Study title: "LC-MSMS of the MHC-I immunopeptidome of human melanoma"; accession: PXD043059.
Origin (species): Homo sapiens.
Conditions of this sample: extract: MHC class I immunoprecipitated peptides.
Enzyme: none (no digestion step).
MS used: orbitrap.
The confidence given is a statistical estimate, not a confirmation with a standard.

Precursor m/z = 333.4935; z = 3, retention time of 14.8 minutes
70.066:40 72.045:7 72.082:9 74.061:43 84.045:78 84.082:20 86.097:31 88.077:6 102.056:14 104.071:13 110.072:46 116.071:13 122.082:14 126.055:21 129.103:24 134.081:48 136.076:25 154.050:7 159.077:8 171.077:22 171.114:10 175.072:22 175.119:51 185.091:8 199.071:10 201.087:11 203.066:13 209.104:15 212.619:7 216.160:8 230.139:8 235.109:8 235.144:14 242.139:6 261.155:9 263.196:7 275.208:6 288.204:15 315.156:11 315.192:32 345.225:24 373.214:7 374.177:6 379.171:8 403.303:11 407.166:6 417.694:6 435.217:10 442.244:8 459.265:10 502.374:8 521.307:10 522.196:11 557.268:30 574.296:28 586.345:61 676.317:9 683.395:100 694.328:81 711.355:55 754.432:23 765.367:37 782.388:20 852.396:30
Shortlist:
#1 ESAHDNGLR | 99%
PTMs: none
Calculated monoisotopic mass: 997.4577 Da
Explained intensity: 44%
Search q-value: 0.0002
Protein: Cyclin-G1 (CCNG1, P51959)
Stretches of unproven order: none
Peak identities: [(175.119, "y1"), (288.204, "y2"), (345.225, "y3"), (459.265, "y4"), (230.139, "y4++"), (574.296, "y5"), (711.355, "y6"), (782.388, "y7"), (435.217, "y8++"), (442.244, "y4-NH3"), (557.268, "y5-NH3"), (694.328, "y6-NH3"), (765.367, "y7-NH3"), (852.396, "y8-NH3"), (199.071, "b2-H2O"), (407.166, "b4-H2O"), (522.196, "b5-H2O"), (102.056, "a1"), (84.045, "imm(E-H2O)"), (86.097, "imm(L/I)"), (110.072, "imm(H)")]